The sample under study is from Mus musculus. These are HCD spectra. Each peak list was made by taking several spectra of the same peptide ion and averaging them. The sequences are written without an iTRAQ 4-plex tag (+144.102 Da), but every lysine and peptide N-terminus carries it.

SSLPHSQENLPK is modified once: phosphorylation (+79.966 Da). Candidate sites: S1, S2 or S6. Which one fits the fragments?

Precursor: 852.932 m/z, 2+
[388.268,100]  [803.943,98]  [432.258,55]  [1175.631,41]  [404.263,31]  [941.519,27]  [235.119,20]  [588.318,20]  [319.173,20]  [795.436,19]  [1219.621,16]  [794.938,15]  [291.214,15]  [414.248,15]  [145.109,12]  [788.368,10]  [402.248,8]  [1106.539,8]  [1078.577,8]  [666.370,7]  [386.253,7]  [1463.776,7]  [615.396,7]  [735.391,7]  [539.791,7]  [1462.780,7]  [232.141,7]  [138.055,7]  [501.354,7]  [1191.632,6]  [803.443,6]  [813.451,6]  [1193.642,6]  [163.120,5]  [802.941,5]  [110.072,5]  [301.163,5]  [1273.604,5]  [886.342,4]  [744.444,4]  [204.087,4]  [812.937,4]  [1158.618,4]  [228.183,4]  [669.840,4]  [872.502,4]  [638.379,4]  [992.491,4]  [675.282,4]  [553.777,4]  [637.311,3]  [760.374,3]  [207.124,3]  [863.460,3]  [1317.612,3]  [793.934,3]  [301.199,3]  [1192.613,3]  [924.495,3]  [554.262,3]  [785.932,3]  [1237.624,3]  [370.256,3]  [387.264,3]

Localization to S6 is in line with b2 at 319.173, b3 at 432.258 and b5 at 666.370; localization to S2 is not. S6, not S1, is consistent with b2 at 319.173, b3 at 432.258 and b5 at 666.370. The site is S6, that is, SSLPHS[Phospho]QENLPK.

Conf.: confident
Peak identities:
imm. H: 110.072
cleaved tag: 145.109
internal-PH-28: 207.124
b1: 232.141
internal-PH: 235.119
y1: 291.214
b2-18: 301.163
b2: 319.173
y2-18: 370.256
y2: 388.268
a3: 404.263
b3-18: 414.248
b3: 432.258
y3: 501.354
y8-98^2+: 539.791
b9-98^2+: 553.777
y9-98^2+: 588.318
y4: 615.396
y9^2+: 637.311
a5: 638.379
b5: 666.370
b6-98: 735.391
y5: 744.444
precursor-98^2+: 803.943
b7-98: 863.460
y6: 872.502
y7-98: 941.519
b8-98: 992.491
y8-98: 1078.577
b9-98: 1106.539
y9-98: 1175.631
b10-98: 1219.621
y9: 1273.604
b10: 1317.612